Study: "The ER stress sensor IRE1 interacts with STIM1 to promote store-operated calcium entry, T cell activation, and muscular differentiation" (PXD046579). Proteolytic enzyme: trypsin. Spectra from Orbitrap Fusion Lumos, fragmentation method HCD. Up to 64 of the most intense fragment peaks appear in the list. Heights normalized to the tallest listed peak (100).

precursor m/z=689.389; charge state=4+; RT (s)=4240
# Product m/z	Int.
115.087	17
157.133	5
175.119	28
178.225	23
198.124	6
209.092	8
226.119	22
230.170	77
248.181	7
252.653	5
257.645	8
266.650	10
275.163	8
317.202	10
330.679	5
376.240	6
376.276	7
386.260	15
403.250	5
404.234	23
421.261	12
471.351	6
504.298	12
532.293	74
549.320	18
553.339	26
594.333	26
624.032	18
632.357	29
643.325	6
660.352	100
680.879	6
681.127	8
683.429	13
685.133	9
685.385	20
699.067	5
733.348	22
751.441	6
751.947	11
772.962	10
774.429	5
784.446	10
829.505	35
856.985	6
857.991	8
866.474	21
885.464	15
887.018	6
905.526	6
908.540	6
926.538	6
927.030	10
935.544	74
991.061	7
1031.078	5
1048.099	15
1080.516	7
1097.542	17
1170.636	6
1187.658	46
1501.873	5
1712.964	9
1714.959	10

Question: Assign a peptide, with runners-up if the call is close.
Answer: (tmt)-SSQQPQPDLK(tmt)PK(tmt)PSSGTER [99%]

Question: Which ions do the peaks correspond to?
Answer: 175.119 (y1), 733.348 (y7), 1187.658 (y9), 594.333 (y9^2+), 772.962 (y10^2+), 829.505 (y11^2+), 553.339 (y11^3+), 887.018 (y12^2+), 935.544 (y13^2+), 624.032 (y13^3+), 1048.099 (y15^2+), 699.067 (y15^3+), 317.202 (b1), 404.234 (b2), 532.293 (b3), 660.352 (b4), 885.464 (b6), 1097.542 (b8), 784.446 (b10^2+), 1170.636 (y9-NH3), 926.538 (y13-H2O^2+), 927.030 (y13-NH3^2+), 991.061 (y14-NH3^2+), 643.325 (b4-NH3), 1080.516 (b8-NH3), 376.240 (a2), 504.298 (a3), 632.357 (a4), 685.133 (p-NH3^4+), 198.124 (int(QP-CO)), 226.119 (int(QP)), 471.351 (int(LK(tmt))), 683.429 (int(PDLK(tmt))), 908.540 (int(PQPDLK(tmt))), 230.170 (whole tag), 685.385 (p-NH3^4+ isotope)

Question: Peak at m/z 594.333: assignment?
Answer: m/z 594.333 is labelled y9^2+, which refers to the last 9 residues (PKPSSGTER), charge 2+.

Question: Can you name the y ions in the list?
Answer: y1, y7, y9, y10, y11, y12, y13 and y15.

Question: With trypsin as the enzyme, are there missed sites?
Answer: None.